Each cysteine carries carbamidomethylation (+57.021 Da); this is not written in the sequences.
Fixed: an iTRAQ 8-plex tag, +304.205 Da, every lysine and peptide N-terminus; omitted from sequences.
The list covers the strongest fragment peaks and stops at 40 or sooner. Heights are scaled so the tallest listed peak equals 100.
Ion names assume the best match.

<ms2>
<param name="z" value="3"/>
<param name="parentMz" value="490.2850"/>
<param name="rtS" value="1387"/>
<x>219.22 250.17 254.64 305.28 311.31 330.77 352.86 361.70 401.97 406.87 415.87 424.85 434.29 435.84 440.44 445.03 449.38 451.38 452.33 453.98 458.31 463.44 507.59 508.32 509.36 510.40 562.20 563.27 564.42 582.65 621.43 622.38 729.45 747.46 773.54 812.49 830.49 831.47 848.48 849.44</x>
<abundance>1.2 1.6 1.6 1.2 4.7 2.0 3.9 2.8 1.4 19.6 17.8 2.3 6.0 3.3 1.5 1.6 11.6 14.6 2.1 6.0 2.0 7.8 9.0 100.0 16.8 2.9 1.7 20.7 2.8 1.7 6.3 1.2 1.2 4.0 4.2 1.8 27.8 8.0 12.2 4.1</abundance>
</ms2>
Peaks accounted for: 451.38: y1 +K | 508.32: y2 +G | 621.43: y3 +L | 311.31: y3^2 | 361.70: y4^2 +T | 453.98: y6^2 +PS | 434.29: b1 +E | 563.27: b2 +E | 747.46: b4 +PS | 848.48: b5 +T | 424.85: b5^2 | 352.86: y4-18^2 | 830.49: b5-18 | 415.87: b5-18^2 | 452.33: y1 M+1 | 509.36: y2 M+1 | 564.42: b2 M+1 | 622.38: y3 M+1 | 831.47: b5-18 M+1 | 849.44: b5 M+1
Best match: EEPSTLGK
Estimated probability: 0.99
Error: -4.3 ppm; Backbone bonds with an ion: 6 of 7; From protein: Marker of proliferation Ki-67 (Mki67, D4A0Y6); Order taken from the database: P3-S4

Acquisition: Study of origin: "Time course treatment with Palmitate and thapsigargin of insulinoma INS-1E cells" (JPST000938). Sample: Rattus rattus. Protease: trypsin. Instrument = LTQ Orbitrap Velos; fragmentation = CID. The fragment scans are low resolution (about ±0.5 m/z).